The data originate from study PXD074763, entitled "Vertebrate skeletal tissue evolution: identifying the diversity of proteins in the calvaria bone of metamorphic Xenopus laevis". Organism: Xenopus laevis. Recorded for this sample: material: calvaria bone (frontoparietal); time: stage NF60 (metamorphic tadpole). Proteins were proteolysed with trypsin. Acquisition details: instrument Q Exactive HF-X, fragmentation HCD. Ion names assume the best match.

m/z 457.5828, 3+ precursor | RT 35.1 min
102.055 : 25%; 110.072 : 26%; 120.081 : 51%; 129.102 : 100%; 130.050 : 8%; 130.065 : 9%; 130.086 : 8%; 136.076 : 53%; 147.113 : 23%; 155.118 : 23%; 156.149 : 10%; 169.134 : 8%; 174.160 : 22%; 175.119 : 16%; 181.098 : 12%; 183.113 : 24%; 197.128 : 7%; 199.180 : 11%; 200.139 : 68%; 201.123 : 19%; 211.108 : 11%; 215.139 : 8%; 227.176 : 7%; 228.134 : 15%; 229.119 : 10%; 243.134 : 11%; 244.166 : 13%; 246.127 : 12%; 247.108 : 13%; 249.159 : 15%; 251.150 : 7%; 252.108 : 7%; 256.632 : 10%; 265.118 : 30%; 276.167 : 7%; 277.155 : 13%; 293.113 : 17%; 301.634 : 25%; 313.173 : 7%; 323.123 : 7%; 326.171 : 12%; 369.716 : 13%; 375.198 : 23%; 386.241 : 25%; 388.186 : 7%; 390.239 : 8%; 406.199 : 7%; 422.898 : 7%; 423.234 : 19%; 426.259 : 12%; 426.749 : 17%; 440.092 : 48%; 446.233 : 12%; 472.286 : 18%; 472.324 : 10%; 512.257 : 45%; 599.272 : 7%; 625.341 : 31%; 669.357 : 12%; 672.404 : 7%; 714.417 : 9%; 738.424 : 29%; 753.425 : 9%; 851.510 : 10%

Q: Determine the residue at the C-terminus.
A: Lysine, i.e. K.

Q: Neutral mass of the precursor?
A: From (m/z − 1.00728) × 3 we get 1369.727 Da.

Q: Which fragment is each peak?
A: y1-H2O = 129.102; a2 = 200.139; immonium Y = 136.076; y4 = 512.257; y5 = 625.341; y6 = 738.424; immonium H = 110.072; immonium E = 102.055; y1 = 147.113; y3 = 375.198; b2 = 228.134; y6(2+) = 369.716; y7(2+) = 426.259; b2-NH3 = 211.108; y4(2+) = 256.632; y7 = 851.510; y1-NH3 = 130.086; int(YLL) = 390.239; int(LEY-H2O) = 388.186; y5(2+) = 313.173; int(LEY) = 406.199

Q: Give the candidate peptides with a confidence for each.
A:
#1 NLEYLLLHNNK | 90%

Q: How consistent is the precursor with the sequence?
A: The theoretical m/z is 457.5857, which gives an error of -6.4 ppm.

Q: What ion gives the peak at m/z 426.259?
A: m/z 426.259: y7(2+), the last 7 residues (LLLHNNK), charge 2+.